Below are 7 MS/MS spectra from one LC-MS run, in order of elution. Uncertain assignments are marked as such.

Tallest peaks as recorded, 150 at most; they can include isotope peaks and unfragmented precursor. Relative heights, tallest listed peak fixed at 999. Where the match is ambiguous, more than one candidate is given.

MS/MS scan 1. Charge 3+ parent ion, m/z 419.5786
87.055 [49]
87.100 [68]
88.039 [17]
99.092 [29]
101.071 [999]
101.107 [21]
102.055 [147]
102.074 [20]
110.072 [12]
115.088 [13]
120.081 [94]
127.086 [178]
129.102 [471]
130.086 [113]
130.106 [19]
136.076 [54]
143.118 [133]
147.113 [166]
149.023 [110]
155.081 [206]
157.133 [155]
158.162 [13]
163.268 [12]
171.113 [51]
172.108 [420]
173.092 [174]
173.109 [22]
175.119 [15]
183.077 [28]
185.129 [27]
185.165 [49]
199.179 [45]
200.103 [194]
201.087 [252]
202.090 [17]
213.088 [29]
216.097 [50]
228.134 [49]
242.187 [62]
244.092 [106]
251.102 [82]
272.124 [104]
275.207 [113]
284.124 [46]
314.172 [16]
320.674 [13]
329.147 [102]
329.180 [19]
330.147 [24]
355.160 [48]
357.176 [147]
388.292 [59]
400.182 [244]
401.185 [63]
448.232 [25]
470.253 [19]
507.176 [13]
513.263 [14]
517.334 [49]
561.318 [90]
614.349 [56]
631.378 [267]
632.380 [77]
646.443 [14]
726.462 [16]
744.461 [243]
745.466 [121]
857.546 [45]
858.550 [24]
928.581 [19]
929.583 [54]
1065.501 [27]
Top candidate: [+57.0215]-AAEAIINELKK
Chance of being right: 0.70
Not ruled out: another sequence or form (confidence 0.30)
Annotation: 147.113: y1; 275.207: y2; 388.292: y3; 517.334: y4; 631.378: y5; 744.461: y6; 857.546: y7; 928.581: y8; 200.103: b2; 329.147: b3; 400.182: b4; 513.263: b5; 129.102: y1-18; 130.086: y1-17; 614.349: y5-17; 101.071: a1; 172.108: a2; 157.133: internal AI-28; 173.092: internal AE-28; 183.077: internal AE-18; 185.129: internal AI; 201.087: internal AE; 216.097: internal NE-28; 228.134: internal IN; 242.187: internal LK; 244.092: internal NE; 272.124: internal AEA; 314.172: internal EAI; 357.176: internal INE; 87.055: N immonium; 101.107: K immonium; 102.055: E immonium; 102.074: a1 13C; 130.106: y1-18 13C; 202.090: internal AE 13C; 330.147: b3 13C; 401.185: b4 13C; 632.380: y5 13C; 745.466: y6 13C; 858.550: y7 13C

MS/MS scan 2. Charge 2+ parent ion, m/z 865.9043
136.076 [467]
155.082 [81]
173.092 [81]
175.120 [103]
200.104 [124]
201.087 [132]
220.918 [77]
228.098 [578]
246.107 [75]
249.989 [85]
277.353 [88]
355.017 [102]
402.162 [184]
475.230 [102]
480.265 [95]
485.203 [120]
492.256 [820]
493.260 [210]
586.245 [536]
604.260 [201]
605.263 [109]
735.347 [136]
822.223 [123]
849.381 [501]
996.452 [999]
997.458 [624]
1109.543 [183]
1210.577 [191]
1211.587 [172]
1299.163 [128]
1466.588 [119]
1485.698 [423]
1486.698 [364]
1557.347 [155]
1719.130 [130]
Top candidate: [+57.0215]-STSSTTIFNNEPGYR
Chance of being right: 0.70
Not ruled out: another sequence or form (confidence 0.30)
Annotation: 175.120: y1; 492.256: y4; 849.381: y7; 1109.543: y9; 1210.577: y10; 1485.698: y13; 246.107: b2; 735.347: b7; 996.452: b9; 475.230: y4-17; 228.098: b2-18; 402.162: b4-18; 604.260: b6-18; 155.082: internal PG; 136.076: Y immonium; 493.260: y4 13C; 605.263: b6-18 13C; 997.458: b9 13C; 1211.587: y10 13C; 1486.698: y13 13C

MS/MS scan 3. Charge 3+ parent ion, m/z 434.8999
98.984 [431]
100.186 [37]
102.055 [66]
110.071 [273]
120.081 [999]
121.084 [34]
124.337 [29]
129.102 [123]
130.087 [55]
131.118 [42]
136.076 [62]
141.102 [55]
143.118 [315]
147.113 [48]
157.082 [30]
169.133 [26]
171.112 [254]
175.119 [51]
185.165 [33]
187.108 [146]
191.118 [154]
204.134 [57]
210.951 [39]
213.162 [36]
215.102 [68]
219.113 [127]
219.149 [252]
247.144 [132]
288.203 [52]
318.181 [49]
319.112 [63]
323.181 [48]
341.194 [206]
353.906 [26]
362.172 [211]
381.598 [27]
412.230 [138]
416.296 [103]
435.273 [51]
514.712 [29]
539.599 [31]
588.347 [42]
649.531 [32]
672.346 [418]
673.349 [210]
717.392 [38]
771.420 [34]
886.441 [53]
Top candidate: VAFVDVPYAH[+57.0215]K
Chance of being right: 0.75
Not ruled out: another sequence or form (confidence 0.25)
Annotation: 147.113: y1; 341.194: y2; 412.230: y3; 672.346: y5; 771.420: y6; 886.441: y7; 171.112: b2; 318.181: b3; 129.102: y1-18; 130.087: y1-17; 323.181: y2-18; 143.118: a2; 187.108: internal VD-28; 191.118: internal AF-28; 215.102: internal VD; 219.113: internal AF; 219.149: internal FV-28; 247.144: internal FV; 362.172: internal FVD; 110.071: H immonium; 120.081: F immonium; 136.076: Y immonium; 121.084: F immonium 13C; 673.349: y5 13C

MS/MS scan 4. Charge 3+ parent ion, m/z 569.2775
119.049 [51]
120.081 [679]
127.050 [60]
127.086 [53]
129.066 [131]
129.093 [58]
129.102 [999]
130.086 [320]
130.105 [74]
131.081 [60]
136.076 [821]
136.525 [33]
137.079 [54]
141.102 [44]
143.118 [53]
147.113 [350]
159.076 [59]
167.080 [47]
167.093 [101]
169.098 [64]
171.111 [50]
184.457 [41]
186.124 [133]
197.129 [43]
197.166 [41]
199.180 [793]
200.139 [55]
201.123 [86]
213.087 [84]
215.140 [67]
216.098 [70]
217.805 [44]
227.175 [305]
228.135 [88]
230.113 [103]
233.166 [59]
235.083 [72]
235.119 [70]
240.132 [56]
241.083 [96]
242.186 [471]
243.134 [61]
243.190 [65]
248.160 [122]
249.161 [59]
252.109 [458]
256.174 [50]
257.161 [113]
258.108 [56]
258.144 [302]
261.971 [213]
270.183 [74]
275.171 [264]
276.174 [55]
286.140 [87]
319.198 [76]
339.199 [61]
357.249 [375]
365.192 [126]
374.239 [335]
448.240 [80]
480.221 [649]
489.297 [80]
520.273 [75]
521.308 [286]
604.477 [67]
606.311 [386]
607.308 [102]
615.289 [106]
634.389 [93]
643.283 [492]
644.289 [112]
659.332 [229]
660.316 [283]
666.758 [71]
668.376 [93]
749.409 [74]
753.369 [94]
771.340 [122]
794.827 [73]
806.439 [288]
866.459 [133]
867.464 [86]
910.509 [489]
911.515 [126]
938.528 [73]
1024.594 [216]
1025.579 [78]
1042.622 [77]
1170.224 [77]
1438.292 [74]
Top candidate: [+57.0215]-GHLDYQEGDLFVQK
Chance of being right: 0.65
Not ruled out: GH[+57.0215]LDYQEGDLFVQK (confidence 0.10); another sequence or form (confidence 0.25)
Annotation (first sequence): 147.113: y1; 275.171: y2; 374.239: y3; 521.308: y4; 634.389: y5; 806.439: y7; 252.109: b2; 365.192: b3; 480.221: b4; 643.283: b5; 771.340: b6; 129.102: y1-18; 130.086: y1-17; 257.161: y2-18; 258.144: y2-17; 615.289: a5; 286.140: internal GDL; 120.081: F immonium; 136.076: Y immonium; 130.105: y1-18 13C; 137.079: Y immonium 13C; 276.174: y2 13C; 644.289: b5 13C

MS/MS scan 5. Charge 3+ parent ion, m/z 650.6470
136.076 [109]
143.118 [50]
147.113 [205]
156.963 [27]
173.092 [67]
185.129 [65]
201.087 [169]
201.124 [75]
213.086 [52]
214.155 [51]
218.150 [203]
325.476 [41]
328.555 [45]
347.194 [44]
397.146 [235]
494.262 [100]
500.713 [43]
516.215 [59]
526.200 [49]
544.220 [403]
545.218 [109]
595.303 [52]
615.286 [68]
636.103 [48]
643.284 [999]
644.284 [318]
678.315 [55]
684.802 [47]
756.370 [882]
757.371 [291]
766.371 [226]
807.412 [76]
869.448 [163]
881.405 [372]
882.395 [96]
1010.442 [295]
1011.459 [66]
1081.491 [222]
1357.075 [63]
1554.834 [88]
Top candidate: [+57.0215]-DSHFVILAEDGNTFEAK
Chance of being right: 0.60
Not ruled out: DSH[+57.0215]FVILAEDGNTFEAK (confidence 0.10); another sequence or form (confidence 0.30)
Annotation (first sequence): 147.113: y1; 218.150: y2; 347.194: y3; 494.262: y4; 595.303: y5; 766.371: y7; 881.405: y8; 1010.442: y9; 1081.491: y10; 397.146: b3; 544.220: b4; 643.284: b5; 756.370: b6; 869.448: b7; 678.315: b12^2+; 201.124: y2-17; 526.200: b4-18; 615.286: a5; 173.092: internal AE-28; 185.129: internal LA; 201.087: internal AE; 545.218: b4 13C; 644.284: b5 13C; 757.371: b6 13C

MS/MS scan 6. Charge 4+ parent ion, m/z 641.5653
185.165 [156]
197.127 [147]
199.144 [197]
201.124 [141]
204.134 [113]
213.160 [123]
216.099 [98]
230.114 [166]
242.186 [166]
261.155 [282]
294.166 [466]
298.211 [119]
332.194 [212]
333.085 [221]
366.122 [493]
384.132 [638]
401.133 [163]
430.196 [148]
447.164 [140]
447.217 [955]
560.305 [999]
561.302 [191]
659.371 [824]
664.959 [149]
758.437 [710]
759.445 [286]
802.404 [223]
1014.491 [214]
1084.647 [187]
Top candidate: HRPFYTPNVDC[+57.0215]GDFVVVIN[+0.9840]ANK
Chance of being right: 0.85
Not ruled out: another sequence or form (confidence 0.15)
Annotation: 261.155: y2; 332.194: y3; 447.217: y4; 560.305: y5; 659.371: y6; 758.437: y7; 294.166: b2; 802.404: b6; 430.196: y4-17; 185.165: internal VI-28; 199.144: internal VV; 213.160: internal VI; 298.211: internal VVV; 333.085: internal DC[+57.0215]G; 759.445: y7 13C

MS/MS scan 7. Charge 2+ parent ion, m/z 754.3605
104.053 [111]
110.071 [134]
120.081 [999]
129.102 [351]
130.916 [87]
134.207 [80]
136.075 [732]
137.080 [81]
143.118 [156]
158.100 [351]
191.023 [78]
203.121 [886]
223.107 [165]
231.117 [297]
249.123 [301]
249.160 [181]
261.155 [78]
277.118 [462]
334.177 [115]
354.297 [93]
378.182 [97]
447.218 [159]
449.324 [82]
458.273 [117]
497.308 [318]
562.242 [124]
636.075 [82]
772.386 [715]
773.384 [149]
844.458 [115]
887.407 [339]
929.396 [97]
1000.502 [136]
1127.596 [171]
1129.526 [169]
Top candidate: MVFEIDPIDGENK selected as M+1
Chance of being right: 0.99
Annotation: 261.155: y2; 447.218: y4; 562.242: y5; 772.386: y7; 887.407: y8; 1000.502: y9; 1129.526: y10; 231.117: b2; 378.182: b3; 129.102: y1-18; 203.121: a2; 249.123: internal FE-28; 277.118: internal FE; 104.053: M immonium; 120.081: F immonium; 773.384: y7 13C

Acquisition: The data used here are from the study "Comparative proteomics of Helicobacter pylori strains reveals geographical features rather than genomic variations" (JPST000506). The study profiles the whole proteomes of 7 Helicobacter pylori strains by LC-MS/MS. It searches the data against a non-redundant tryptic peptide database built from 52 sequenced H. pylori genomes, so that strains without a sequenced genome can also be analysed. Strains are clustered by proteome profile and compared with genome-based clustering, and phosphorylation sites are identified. The sample: organism: Helicobacter pylori. Proteins were subjected to digestion with trypsin.